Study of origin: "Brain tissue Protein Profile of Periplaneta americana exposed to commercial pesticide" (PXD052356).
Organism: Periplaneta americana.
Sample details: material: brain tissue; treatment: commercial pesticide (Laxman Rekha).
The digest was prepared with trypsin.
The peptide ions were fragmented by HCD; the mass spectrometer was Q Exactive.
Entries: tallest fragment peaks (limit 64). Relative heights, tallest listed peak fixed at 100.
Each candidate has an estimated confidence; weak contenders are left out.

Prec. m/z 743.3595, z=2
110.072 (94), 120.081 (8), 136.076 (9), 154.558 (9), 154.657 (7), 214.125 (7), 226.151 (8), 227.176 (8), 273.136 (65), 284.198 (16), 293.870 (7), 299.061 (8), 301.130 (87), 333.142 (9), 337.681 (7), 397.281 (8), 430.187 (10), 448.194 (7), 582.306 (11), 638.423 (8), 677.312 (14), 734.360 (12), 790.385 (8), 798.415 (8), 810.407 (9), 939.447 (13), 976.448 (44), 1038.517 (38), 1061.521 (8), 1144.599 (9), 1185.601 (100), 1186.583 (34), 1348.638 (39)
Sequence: HYFVELDRFPY, firm
Formula: C73H96N16O18; Theoretical neutral mass: 1484.7089 Da; Precursor mass error: -3.0 ppm; Bonds covered: 6 of 10; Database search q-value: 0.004; Measured neutral mass: 1484.704 Da; Residues the ladder does not order: L6-D7, R8-Y11
Identified fragments: 110.072 imm(H) | 120.081 imm(F) | 136.076 imm(Y) | 273.136 a2 | 301.130 b2 | 430.187 b3-H2O | 448.194 b3 | 582.306 y4 | 734.360 parent-H2O++ | 810.407 y6 | 939.447 y7 | 1038.517 y8 | 1185.601 y9 | 1348.638 y10